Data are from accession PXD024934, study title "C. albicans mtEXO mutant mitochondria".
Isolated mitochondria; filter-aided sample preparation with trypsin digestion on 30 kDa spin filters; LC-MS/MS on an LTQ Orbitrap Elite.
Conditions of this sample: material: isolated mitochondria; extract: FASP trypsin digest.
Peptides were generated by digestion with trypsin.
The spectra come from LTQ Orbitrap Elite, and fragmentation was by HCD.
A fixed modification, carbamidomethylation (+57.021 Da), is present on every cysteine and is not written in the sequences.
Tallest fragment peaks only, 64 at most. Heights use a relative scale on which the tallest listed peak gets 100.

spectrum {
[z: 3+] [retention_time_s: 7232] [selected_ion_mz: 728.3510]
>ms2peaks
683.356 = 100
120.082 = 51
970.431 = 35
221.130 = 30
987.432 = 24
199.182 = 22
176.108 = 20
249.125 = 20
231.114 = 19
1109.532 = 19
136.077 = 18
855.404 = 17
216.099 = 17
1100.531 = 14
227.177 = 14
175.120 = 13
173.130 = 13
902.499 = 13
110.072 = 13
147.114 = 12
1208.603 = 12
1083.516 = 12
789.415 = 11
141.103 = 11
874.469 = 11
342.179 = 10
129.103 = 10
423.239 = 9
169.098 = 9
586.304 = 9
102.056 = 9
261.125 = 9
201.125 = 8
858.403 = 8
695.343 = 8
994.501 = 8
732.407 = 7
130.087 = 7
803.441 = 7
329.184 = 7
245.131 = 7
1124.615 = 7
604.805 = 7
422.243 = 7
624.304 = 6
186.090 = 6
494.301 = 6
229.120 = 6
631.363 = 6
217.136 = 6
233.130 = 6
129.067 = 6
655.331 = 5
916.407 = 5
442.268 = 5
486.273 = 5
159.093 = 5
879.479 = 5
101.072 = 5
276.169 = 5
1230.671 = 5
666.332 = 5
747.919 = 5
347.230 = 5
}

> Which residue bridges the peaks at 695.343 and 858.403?
The step is 163.060; tyrosine (Y) has residue mass 163.063 and matches it.

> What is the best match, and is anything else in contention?
APPLNSDYELIDGDPYFTR 0.99

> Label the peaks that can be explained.
175.120 y1; 276.169 y2; 423.239 y3; 586.304 y4; 683.356 y5; 342.179 y5^2; 855.404 y7; 970.431 y8; 1083.516 y9; 169.098 b2; 695.343 b7; 858.403 b8; 1100.531 b10; 666.332 y5-NH3; 141.103 a2; 199.182 int(LI-CO); 201.125 int(ID-CO); 227.177 int(LI); 229.120 int(ID); 233.130 int(PY-CO); 261.125 int(PY); 422.243 int(PPLN); 624.304 int(PPLNSD); 102.056 imm E; 120.082 imm F; 136.077 imm Y
Further peaks fit a co-eluting peptide: FTVDDFTHFSLK, 2+, precursor 728.86. Ions: 147.114 y1; 249.125 b2; 347.230 y3; 494.301 y4; 631.363 y5; 732.407 y6; 879.479 y7; 994.501 y8; 1109.532 y9; 1208.603 y10